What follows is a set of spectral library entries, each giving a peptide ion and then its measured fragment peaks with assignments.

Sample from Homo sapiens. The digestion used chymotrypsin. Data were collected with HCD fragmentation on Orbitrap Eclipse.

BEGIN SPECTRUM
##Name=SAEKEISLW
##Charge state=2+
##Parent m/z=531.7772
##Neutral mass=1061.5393
m/z, Relative intensity %, label
120.081, 20, 
129.066, 6, 
129.102, 11, 
131.081, 10, a2
132.102, 10, 
136.076, 11, 
143.118, 3, 
146.060, 3, 
157.133, 6, 
159.076, 6, b2
159.092, 18, immonium W
165.055, 5, 
166.086, 9, 
171.113, 4, 
173.128, 6, 
174.055, 3, 
181.567, 9, 
182.081, 7, 
185.165, 4, 
188.071, 100, 
197.129, 26, 
201.123, 14, 
205.097, 46, y1
215.139, 6, 
217.137, 7, 
223.107, 4, 
225.123, 5, 
229.118, 8, 
229.155, 13, 
235.118, 8, 
240.098, 8, 
240.136, 4, 
243.116, 11, 
245.133, 4, 
245.186, 21, 
258.109, 4, 
269.125, 3, 
284.127, 3, 
284.168, 3, 
288.138, 34, 
309.146, 5, 
318.182, 12, y2
319.141, 3, 
328.186, 4, 
329.190, 7, 
338.183, 15, 
345.684, 5, 
351.129, 5, 
354.166, 8, 
359.175, 8, 
371.184, 3, 
373.227, 15, 
400.227, 6, 
401.221, 10, 
458.258, 4, 
458.647, 12, 
467.226, 21, 
482.225, 6, 
512.295, 7, 
545.256, 10, b5
549.230, 5, 
553.331, 3, 
571.347, 7, 
580.310, 26, 
612.383, 12, 
625.377, 10, 
630.341, 4, a6
632.290, 4, 
640.324, 4, b6-H2O
645.285, 7, 
649.257, 13, 
658.341, 16, b6
683.454, 4, 
684.455, 4, 
691.344, 8, 
692.334, 5, 
708.365, 11, 
710.343, 6, 
711.449, 10, 
726.423, 8, 
727.362, 14, b7-H2O
745.374, 22, b7
748.327, 17, 
754.420, 43, 
775.427, 4, y6
785.398, 6, 
791.369, 12, 
802.375, 6, 
819.365, 69, 
820.388, 5, 
825.490, 3, 
826.490, 5, 
829.447, 4, 
830.457, 6, a8
833.381, 4, 
837.409, 7, 
840.445, 8, b8-H2O
858.455, 15, b8
904.461, 17, 
932.447, 20, 
END SPECTRUM
Probability correct: 99%

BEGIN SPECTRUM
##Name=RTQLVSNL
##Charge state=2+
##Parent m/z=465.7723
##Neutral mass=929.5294
m/z, Relative intensity %, label
120.081, 28, 
129.066, 3, 
129.102, 19, 
130.050, 5, 
132.102, 24, y1
136.065, 5, 
136.075, 38, 
141.102, 10, 
142.868, 3, 
143.118, 13, 
155.117, 4, 
157.061, 7, 
157.133, 5, 
164.519, 4, 
165.053, 5, 
166.053, 4, 
166.086, 22, 
169.097, 12, 
171.112, 16, 
173.092, 8, 
173.128, 11, 
178.720, 4, 
181.567, 19, 
182.081, 16, 
183.111, 5, 
184.073, 4, 
185.165, 48, 
186.905, 3, 
187.144, 17, 
195.114, 4, 
199.180, 10, 
200.139, 9, 
201.123, 12, 
202.082, 19, 
205.118, 10, 
207.113, 6, 
211.107, 5, 
212.091, 7, 
213.089, 4, 
213.160, 11, 
217.061, 4, 
224.140, 4, 
228.135, 5, y2-H2O
229.118, 14, y2-NH3
231.169, 7, 
233.093, 5, 
233.164, 32, 
239.175, 5, 
240.135, 5, 
246.145, 12, y2
250.654, 4, 
252.132, 5, 
261.160, 19, 
270.145, 31, 
283.174, 5, 
285.687, 5, 
295.166, 13, 
297.094, 20, 
300.651, 4, 
316.133, 11, 
324.616, 5, 
333.175, 9, y3
339.164, 12, 
343.202, 6, b6++
368.131, 6, 
386.215, 41, b3
395.858, 5, 
401.192, 12, 
402.188, 6, 
411.191, 6, 
471.304, 29, a4
482.276, 9, b4-NH3
489.279, 11, 
499.299, 100, b4
570.372, 46, a5
588.348, 18, 
598.368, 59, b5
612.331, 8, 
630.351, 11, 
657.402, 12, a6
667.388, 22, b6-H2O
668.381, 6, b6-NH3
683.362, 7, 
685.396, 30, b6
695.338, 13, 
701.384, 36, 
703.383, 6, 
713.343, 12, 
717.389, 73, 
771.445, 17, a7
782.422, 12, b7-NH3
783.414, 4, 
799.442, 48, b7
800.432, 63, 
801.425, 18, 
816.452, 11, 
END SPECTRUM
Probability correct: 99%

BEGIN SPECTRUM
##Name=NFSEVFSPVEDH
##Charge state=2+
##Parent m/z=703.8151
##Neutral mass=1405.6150
m/z, Relative intensity %, label
120.080, 42, immonium F
129.102, 23, 
136.076, 13, 
144.733, 10, 
156.076, 12, y1
166.086, 17, 
171.149, 54, 
181.562, 81, 
199.144, 21, 
215.139, 23, 
217.101, 14, 
234.123, 100, a2
235.117, 13, 
240.132, 14, 
262.118, 35, b2
271.101, 14, y2
331.139, 12, b3-H2O
350.638, 14, 
400.148, 18, y3
441.196, 24, internal-PVED
460.179, 16, b4-H2O
472.271, 16, 
478.194, 15, b4
489.259, 14, 
513.272, 18, 
596.268, 69, y5
613.832, 16, 
645.284, 23, 
683.302, 56, y6
814.144, 16, 
830.365, 74, y7
928.479, 27, 
929.431, 36, y8
974.487, 42, 
1096.689, 19, 
1145.500, 64, y10
1184.650, 15, 
END SPECTRUM
Probability correct: 99%